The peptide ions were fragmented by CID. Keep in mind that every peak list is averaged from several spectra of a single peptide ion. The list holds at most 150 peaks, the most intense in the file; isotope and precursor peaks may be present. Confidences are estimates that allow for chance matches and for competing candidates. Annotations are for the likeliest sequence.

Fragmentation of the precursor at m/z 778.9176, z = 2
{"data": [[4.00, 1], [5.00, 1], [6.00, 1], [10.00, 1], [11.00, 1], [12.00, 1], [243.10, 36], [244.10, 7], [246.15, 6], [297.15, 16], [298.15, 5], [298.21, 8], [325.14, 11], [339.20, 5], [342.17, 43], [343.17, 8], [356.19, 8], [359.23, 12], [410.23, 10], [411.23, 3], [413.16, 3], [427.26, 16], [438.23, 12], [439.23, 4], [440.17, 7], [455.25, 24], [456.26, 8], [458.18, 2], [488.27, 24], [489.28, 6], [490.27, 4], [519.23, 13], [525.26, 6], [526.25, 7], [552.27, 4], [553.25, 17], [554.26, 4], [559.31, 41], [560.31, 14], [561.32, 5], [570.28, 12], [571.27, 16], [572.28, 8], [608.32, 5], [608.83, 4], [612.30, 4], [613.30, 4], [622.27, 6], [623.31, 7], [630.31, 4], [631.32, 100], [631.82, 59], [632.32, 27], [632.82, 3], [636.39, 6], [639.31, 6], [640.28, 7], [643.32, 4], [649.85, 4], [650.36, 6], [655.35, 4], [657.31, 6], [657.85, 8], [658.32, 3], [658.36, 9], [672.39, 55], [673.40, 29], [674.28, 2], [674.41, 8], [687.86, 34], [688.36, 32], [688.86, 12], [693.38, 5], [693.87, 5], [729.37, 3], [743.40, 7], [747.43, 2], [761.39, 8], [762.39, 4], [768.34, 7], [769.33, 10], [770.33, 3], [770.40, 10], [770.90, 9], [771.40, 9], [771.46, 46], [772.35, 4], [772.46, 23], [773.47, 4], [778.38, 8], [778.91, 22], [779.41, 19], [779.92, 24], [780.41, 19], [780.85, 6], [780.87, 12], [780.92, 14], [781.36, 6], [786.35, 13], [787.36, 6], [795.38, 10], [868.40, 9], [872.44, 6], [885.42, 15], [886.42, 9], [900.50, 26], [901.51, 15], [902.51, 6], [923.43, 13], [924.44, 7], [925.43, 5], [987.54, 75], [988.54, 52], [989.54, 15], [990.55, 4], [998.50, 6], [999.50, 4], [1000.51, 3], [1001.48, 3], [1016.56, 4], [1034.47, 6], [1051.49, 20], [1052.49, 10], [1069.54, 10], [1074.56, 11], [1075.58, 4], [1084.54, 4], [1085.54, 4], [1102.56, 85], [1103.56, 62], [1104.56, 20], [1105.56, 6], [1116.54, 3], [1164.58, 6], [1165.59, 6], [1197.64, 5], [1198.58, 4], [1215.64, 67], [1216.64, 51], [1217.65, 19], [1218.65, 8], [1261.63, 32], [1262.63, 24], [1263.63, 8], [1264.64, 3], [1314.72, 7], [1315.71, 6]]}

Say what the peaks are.
y10 1102.56 | y9 987.54 | y11 1215.64 | y10 iso1 1103.56 | y6 672.39 | y9 iso1 988.54 | y11 iso1 1216.64 | y7 771.46 | b4 342.17 | y5 559.31 | b3 243.10 | y6 iso1 673.40 | y8 900.50 | p^2+ iso2 779.92 | b5 455.25 | y4 488.27 | y7 iso1 772.46 | p^2+ 778.91 | y10 iso2 1104.56 | p^2+ iso1 779.41 | p^2+ iso3 780.41 | y11 iso2 1217.65 | b6-NH3 553.25 | a5 427.26 | b9 885.42 | y9 iso2 989.54 | y8 iso1 901.51 | y5 iso1 560.31 | b8 786.35 | b5-NH3 438.23 | b6 570.28 | y3 359.23 | b4-NH3 325.14 | p-NH3^2+ 770.40 | b11 1069.54 | b8-NH3 769.33 | p-NH3^2+ iso1 770.90 | b9 iso1 886.42 | p-NH3^2+ iso2 771.40 | b9-NH3 868.40 | y12^2+ iso1 658.36 | y11 iso3 1218.65 | b5 iso1 456.26 | y6 iso2 674.41 | b4 iso1 343.17 | y12^2+ 657.85 | b3 iso1 244.10 | y12 1314.72 | b8-H2O 768.34 | b7-NH3 640.28 | b10 998.50 | y4 iso1 489.28 | b8 iso1 787.36 | y2 246.15 | y8 iso2 902.51 | b7 657.31 | y10 iso3 1105.56 | y12 iso1 1315.71 | b7-H2O 639.31 | y11-H2O 1197.64 | y5 iso2 561.32 | y13^2+ 693.38 | y13^2+ iso1 693.87 | y11^2+ 608.32 | b5-NH3 iso1 439.23 | y9 iso3 990.55 | y11^2+ iso1 608.83 | y7 iso2 773.47 | y4 iso2 490.27 | y10-H2O 1084.54 | b12 1198.58 | b10 iso1 999.50 | y10-H2O iso1 1085.54 | b6-NH3 iso1 554.26 | b6-H2O 552.27 | b10 iso2 1000.51 | b8-NH3 iso1 770.33 | b7 iso1 658.32

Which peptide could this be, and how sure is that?
1) GNAVLDSEVLAEIAR (prob. 99%)

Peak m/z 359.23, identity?
m/z 359.23 is assigned as y3, that is, the last 3 residues (IAR), charge 1+.

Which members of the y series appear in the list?
y2, y3, y4, y5, y6, y7, y8, y9, y10, y11, y12 and y13.